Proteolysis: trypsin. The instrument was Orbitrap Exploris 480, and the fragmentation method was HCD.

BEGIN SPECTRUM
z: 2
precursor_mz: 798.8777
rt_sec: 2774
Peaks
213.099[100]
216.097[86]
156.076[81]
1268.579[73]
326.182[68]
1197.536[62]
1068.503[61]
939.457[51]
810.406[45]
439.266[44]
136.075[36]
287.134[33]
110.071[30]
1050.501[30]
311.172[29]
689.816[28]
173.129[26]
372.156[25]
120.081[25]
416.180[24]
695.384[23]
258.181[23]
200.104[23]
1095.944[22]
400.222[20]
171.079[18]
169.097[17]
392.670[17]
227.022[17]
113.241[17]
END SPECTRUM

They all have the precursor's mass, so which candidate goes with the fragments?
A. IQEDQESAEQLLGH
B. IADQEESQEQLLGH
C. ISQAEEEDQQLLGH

Pick C, ISQAEEEDQQLLGH.

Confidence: 0.99
Assignments:
110.07 imm(H)
156.08 y1
173.13 a2
200.10 internal QA
213.10 y2
216.10 internal SQ
287.13 internal SQA
311.17 b3-H2O
326.18 y3
400.22 b4
416.18 internal SQAE
439.27 y4
689.82 y12-H2O 2+
695.38 y6
810.41 y7
939.46 y8
1050.50 y9-H2O
1068.50 y9
1197.54 y10
1268.58 y11